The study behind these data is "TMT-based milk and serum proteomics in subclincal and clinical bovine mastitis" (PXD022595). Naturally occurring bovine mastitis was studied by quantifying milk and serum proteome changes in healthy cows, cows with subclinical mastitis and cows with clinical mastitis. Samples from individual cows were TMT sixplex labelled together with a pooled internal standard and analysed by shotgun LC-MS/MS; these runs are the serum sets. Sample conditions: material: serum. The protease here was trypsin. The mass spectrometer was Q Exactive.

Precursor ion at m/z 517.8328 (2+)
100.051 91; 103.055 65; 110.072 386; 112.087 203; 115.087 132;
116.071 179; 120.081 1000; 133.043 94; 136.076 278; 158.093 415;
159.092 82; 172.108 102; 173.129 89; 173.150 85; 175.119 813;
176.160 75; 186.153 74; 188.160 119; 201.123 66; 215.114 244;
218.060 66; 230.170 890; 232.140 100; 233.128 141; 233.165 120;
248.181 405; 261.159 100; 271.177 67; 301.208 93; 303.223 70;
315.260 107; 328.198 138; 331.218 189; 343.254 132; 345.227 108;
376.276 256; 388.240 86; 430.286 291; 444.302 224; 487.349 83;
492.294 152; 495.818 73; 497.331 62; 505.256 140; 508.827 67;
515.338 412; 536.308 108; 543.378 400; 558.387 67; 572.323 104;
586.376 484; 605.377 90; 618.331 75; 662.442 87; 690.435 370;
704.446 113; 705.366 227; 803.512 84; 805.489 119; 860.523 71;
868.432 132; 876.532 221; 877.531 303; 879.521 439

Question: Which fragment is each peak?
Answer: y1 = 175.119 | y2 = 232.140 | y3 = 345.227 | y4 = 492.294 | y5 = 605.377 | y6 = 704.446 | b1 = 331.218 | b2 = 430.286 | b4 = 690.435 | y1-NH3 = 158.093 | y2-NH3 = 215.114 | y3-NH3 = 328.198 | a1 = 303.223 | a4 = 662.442 | precursor-H2O 2+ = 508.827 | immonium R-NH3 = 112.087 | immonium F = 120.081 | tag ion = 230.170

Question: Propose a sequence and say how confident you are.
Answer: [TMT6plex]-TVLFLGR
Confidence: almost certain, 99%